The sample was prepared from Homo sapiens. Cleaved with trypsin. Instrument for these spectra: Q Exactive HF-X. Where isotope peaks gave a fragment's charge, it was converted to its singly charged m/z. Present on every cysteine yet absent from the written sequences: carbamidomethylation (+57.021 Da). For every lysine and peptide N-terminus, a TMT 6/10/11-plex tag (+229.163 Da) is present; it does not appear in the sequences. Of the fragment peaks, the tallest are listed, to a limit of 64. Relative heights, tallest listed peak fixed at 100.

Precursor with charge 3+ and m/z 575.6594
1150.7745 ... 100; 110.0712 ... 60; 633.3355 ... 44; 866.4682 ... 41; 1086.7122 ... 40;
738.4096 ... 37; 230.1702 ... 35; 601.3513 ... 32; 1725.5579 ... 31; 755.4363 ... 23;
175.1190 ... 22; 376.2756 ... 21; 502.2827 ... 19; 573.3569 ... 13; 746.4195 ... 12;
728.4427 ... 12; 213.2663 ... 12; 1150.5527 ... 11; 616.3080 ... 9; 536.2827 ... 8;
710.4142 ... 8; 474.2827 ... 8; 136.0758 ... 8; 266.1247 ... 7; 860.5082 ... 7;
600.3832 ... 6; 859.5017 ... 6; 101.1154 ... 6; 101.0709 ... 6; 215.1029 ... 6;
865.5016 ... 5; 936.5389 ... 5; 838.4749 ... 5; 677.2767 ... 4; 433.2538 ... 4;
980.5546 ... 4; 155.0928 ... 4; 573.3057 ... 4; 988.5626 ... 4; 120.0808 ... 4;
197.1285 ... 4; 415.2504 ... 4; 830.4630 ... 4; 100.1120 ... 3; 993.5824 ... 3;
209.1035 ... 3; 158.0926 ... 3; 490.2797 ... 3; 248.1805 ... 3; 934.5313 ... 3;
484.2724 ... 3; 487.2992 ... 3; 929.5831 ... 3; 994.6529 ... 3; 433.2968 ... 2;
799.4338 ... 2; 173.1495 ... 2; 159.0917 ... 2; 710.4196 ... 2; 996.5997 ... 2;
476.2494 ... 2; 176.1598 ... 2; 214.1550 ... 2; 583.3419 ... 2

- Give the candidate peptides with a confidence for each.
  GQSVHQLLPPTYR
ID confidence: confident, 99%

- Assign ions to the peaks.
  imm(Q) at 101.07, imm(H) at 110.07, imm(Y) at 136.08, y1-NH3 at 158.09, y1 at 175.12, intact tag at 230.17, internal-HQ at 266.12, b2 at 415.25, a3 at 474.28, b3-H2O at 484.27, b7²⁺ at 490.28, b3 at 502.28, y4 at 536.28, a4 at 573.36, b4-H2O at 583.34, b4 at 601.35, y5-NH3 at 616.31, y5 at 633.34, a5 at 710.41, b5 at 738.41, y6 at 746.42, a6 at 838.47, y7 at 859.50, y7+i at 860.51, b6 at 866.47

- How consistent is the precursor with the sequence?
  Taking 575.6597 as the calculated m/z, the error equals -0.5 ppm.

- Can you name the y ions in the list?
  y1, y4, y5, y6 and y7.

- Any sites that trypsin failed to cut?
  No site was missed.

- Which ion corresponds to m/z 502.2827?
  m/z 502.2827 is b3: the first 3 residues (GQS), charge 1+.